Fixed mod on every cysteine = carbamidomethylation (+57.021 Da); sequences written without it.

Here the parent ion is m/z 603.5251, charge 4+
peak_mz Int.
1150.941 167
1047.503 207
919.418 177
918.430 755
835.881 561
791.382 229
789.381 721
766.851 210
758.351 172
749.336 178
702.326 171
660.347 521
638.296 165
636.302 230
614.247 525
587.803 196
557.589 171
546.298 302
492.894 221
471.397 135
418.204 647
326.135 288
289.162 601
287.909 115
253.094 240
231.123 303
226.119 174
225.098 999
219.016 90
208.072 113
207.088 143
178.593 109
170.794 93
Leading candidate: HSHHDKHEDNKQEENKENR
How sure: 99%
Chemical formula: C96H147N37O37
Theoretical neutral mass: 2410.0759 Da
Mass error: -1.9 ppm
Bonds covered: 12 of 18
Protein: Filaggrin (FLG, P20930)
Measured neutral mass: 2410.071 Da
Order not shown by the fragments: H1-S2, K6-H7, D9-N10, K11-Q12, N18-R19
Assigned peaks: 207.088 b2-H2O | 225.098 b2 | 253.094 HD internal | 289.162 y2 | 418.204 y3 | 546.298 y4 | 587.803 y9^2 | 614.247 b5 | 636.302 y10-NH3^2 | 638.296 y15^3 | 660.347 y5 | 702.326 y11^2 | 766.851 y12^2 | 789.381 y6 | 918.430 y7

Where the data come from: Species: Homo sapiens. Sample details: strain: A431; material: epidermoid carcinoma cells. Digestion was done with trypsin. The peptide ions were fragmented by HCD.